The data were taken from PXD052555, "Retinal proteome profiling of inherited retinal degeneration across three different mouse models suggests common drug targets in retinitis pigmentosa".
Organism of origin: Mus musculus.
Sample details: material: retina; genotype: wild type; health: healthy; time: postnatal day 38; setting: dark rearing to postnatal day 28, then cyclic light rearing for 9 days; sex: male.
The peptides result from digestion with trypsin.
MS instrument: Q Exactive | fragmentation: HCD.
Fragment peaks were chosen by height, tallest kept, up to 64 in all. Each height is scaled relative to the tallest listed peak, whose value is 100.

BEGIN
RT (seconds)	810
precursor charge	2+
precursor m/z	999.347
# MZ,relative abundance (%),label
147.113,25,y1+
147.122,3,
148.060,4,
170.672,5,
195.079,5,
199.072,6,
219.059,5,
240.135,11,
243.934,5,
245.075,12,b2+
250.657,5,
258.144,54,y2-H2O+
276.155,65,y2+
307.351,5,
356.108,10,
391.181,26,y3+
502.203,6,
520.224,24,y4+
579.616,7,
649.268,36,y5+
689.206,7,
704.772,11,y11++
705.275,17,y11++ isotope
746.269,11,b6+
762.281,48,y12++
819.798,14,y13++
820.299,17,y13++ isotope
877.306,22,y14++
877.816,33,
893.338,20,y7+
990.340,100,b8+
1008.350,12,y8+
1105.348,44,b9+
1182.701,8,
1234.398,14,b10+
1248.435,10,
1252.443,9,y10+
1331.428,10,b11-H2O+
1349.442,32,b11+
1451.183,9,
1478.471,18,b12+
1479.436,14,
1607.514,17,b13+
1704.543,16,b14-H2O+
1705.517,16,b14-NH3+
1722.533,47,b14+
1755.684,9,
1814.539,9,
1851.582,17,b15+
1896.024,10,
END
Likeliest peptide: EDDDDRDEDEDEEDEK (very high)
Cleavages seen: 13 of 15
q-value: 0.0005
From protein: Calreticulin (Calr, P14211)
Position in protein: 386-401
Organism: Mus musculus